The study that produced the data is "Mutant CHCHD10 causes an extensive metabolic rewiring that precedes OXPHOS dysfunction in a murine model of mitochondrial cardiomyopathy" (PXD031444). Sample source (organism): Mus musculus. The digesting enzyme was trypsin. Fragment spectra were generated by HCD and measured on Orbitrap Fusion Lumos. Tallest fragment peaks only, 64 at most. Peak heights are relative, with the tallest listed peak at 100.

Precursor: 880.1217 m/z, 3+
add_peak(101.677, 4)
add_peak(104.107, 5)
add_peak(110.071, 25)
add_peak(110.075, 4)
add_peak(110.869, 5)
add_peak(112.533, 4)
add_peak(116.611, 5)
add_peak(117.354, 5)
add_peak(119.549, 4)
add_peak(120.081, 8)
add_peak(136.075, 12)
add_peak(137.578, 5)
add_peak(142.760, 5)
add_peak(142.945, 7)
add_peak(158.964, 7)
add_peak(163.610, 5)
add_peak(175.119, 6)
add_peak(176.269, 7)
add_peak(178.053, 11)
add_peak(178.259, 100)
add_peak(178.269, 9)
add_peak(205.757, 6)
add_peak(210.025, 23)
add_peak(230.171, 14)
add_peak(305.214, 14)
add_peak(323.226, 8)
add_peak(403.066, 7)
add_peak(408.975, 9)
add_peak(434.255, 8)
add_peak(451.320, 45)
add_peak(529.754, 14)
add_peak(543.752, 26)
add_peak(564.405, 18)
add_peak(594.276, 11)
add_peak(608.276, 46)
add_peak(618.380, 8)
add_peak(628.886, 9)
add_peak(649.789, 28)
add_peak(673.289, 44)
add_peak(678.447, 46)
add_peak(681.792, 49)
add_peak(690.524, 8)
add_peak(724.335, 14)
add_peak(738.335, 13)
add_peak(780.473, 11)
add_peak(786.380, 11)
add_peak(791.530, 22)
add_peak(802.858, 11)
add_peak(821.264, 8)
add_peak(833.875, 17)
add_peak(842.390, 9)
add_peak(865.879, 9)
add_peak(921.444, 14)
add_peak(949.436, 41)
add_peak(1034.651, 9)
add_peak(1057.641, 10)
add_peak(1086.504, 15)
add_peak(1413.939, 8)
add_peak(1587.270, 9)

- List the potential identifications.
  #1 TREGNDLYHEM(ox)IESGVINLK(tmtpro): 99%

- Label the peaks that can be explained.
  immonium H at 110.071, immonium Y at 136.075, whole tag at 305.214, y1 at 451.320, b9++ at 543.752, y2 at 564.405, b10++ at 608.276, b6 at 673.289, y3 at 678.447, b11++ at 681.792, b12++ at 738.335, b7 at 786.380, y4 at 791.530, b13++ at 802.858, b15-H2O++ at 865.879, a8 at 921.444, b8 at 949.436, y7 at 1034.651, b9 at 1086.504

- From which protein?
  ATP synthase F(1) complex catalytic subunit beta, mitochondrial (Atp5f1b, P56480), residues 240 to 259.

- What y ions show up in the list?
  y1, y2, y3, y4 and y7.

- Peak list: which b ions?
  b6, b7, b8, b9, b10, b11, b12 and b13.